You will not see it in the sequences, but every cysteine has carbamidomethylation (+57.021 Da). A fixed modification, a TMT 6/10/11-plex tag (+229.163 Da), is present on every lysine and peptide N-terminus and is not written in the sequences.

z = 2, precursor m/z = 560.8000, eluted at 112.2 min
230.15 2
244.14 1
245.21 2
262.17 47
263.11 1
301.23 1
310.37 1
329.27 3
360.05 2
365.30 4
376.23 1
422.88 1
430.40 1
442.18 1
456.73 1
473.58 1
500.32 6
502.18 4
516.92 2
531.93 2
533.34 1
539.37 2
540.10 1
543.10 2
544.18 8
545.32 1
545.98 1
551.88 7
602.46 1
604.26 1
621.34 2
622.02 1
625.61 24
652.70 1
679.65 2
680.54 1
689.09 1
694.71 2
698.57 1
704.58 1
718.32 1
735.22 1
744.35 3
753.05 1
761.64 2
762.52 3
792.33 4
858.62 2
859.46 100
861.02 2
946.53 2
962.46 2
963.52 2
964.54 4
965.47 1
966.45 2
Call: VGNPFDSR
Est. probability: 0.99
Not ruled out: none found
Modified residues: only the fixed ones
Molecular formula: C46[13C]4H78N13[15N]O15
Calculated mass: 1119.5876 Da
Precursor error: -1.9 ppm
Cleavages seen: 4 of 7
From protein: Aldehyde dehydrogenase, mitochondrial (Aldh2, P11884)
Measured neutral mass: 1119.585 Da
Stretches of unproven order: G2-N3, P4-F5, S7-R8
Peak labels:
* 859.46 = b(6)+
* 262.17 = y(2)+
* 551.88 = parent-H2O++
* 500.32 = b(3)+
* 792.33 = y(7)+
* 744.35 = b(5)+
* 329.27 = b(1)+
* 245.21 = y(2)-NH3+
* 621.34 = y(5)+

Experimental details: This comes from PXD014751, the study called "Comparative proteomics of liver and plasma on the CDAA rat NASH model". Sample species: Rattus norvegicus. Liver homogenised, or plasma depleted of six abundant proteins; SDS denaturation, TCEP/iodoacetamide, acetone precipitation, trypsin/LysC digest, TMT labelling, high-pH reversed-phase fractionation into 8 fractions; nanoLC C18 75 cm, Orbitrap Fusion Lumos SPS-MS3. The sample: strain: Han Wistar (RjHan:WI); time: 12 weeks on diet; diet: CDAA and CSAA animals mixed in one TMT plex. The peptides come from proteins digested with trypsin. How were the spectra acquired? On Orbitrap Fusion Lumos, using CID. Expect fragment mass errors of up to 0.5 m/z.